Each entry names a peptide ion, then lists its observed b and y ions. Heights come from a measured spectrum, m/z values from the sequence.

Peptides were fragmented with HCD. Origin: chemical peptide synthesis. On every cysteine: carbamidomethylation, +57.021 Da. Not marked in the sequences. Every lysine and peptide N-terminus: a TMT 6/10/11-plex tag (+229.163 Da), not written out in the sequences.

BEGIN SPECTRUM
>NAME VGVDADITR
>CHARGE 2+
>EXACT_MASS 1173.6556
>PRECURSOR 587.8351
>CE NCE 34
mass/charge	relative abundance	annotation
175.119	0.340	y1
276.167	0.040	y2
329.239	0.240	b1
386.260	0.090	b2
389.251	0.930	y3
485.328	0.100	b3
504.278	0.020	y4
575.315	0.640	y5
600.355	0.600	b4
671.393	0.060	b5
690.342	0.060	y6
786.419	1.000	b6
789.410	0.040	y7
846.432	0.300	y8
899.504	0.160	b7
1000.551	0.100	b8
END SPECTRUM

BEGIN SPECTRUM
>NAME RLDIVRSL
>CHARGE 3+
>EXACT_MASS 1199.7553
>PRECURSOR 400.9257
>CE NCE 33
mass/charge	relative abundance	annotation
132.102	0.050	y1
193.639	0.100	b1(2+)
219.134	0.050	y2
250.181	0.010	b2(2+)
307.695	1.000	b3(2+)
364.237	0.130	b4(2+)
375.235	0.120	y3
386.271	0.020	b1
413.771	0.090	b5(2+)
474.303	0.400	y4
587.388	0.310	y5
614.382	0.010	b3
702.414	0.050	y6
815.499	0.020	y7
END SPECTRUM

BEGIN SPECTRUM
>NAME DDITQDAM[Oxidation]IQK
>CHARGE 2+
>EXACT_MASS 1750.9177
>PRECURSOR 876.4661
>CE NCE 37
mass/charge	relative abundance	annotation
345.197	0.280	b1
376.276	0.400	y1
460.224	1.000	b2
504.334	0.310	y2
573.308	0.230	b3
617.418	0.150	y3
674.356	0.150	b4
764.454	0.010	y4
802.414	0.130	b5
917.441	0.370	b6
950.518	0.010	y6
988.478	0.150	b7
1135.514	0.030	b8
END SPECTRUM